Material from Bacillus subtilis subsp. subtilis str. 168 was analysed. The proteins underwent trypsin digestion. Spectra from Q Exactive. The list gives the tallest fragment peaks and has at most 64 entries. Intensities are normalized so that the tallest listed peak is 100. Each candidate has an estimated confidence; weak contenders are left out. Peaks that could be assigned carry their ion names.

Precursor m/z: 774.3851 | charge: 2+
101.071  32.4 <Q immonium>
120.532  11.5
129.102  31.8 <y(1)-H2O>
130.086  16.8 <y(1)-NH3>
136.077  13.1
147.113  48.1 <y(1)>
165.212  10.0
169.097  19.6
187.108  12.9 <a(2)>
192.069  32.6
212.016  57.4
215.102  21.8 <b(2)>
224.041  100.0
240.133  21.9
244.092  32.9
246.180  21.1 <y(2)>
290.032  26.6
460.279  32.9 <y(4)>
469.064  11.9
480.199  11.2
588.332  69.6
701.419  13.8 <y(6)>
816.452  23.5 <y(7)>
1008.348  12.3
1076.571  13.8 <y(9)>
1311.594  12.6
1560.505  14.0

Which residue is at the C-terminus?
Lysine, i.e. K.

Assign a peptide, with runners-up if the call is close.
1. VDQEM[Oxidation]LDQIDVVK: 0.99

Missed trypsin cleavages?
No missed cleavages.

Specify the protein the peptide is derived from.
PTS system trehalose-specific EIIBC component (treP, P39794), residues 41 to 53.

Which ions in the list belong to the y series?
y1, y2, y4, y6, y7 and y9.

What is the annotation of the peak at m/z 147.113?
The ion at m/z 147.113 is y(1), corresponding to the last residue (K), charge 1+.